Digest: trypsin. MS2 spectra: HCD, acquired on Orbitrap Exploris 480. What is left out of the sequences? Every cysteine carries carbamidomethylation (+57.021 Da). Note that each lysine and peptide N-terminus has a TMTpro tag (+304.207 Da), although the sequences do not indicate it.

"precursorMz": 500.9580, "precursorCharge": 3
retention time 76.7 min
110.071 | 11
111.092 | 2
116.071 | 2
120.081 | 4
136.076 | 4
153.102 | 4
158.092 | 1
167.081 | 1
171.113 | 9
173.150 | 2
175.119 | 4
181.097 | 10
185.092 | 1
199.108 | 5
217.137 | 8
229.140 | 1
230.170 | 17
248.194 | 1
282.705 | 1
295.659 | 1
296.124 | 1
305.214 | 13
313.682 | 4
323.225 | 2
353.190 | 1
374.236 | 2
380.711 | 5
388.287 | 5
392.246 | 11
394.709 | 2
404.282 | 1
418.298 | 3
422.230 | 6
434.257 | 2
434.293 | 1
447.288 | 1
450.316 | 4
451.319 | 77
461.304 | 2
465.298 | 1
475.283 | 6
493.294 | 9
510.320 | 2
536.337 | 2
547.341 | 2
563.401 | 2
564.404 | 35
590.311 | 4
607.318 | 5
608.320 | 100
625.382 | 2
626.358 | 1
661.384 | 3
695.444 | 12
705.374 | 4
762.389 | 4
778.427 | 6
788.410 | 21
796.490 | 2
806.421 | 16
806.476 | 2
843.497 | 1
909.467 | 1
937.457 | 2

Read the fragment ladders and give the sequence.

The neutral mass of the precursor (m/z 500.9580, 3+) is 1499.852 Da.

y series from the C-terminal end, starting value H2O + H+ (19.018):
y1 451.319: +432.301 = K(+304.21)
y2 564.404: +113.085 = L/I
y3 695.444: +131.040 = M
y4 796.490: +101.046 = T
Last y ion to whole peptide (MH+): 704.37 = a stretch that the mass alone does not identify

The b ions, taken from the N-terminus, build up from a proton (1.007):
b1 392.246: +391.239 = S with the terminal +304.21
b2 493.294: +101.048 = T
b3 608.320: +115.026 = D
b4 705.374: +97.054 = P
b5 806.421: +101.047 = T
b6 937.457: +131.036 = M
MH+ minus water minus the last b ion: 545.39 = possibly K(+304.21) + L/I (order not shown)

The matched peptide reads STDPTMIK and has a calculated mass of 1499.851 Da. The mass differences alone cannot distinguish L from I.

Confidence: high, 99%
Annotation: 608.320 = b3, 451.319 = y1, 564.404 = y2, 788.410 = b5-H2O, 806.421 = b5, 305.214 = intact tag, 695.444 = y3, 392.246 = b1, 181.097 = internal PT-H2O, 171.113 = internal PT-CO, 493.294 = b2, 778.427 = a5, 475.283 = b2-H2O, 199.108 = internal PT, 705.374 = b4, 590.311 = b3-H2O, 796.490 = y4, 937.457 = b6, 909.467 = a6, 465.298 = a2, 434.293 = y1-NH3, 282.705 = y2²⁺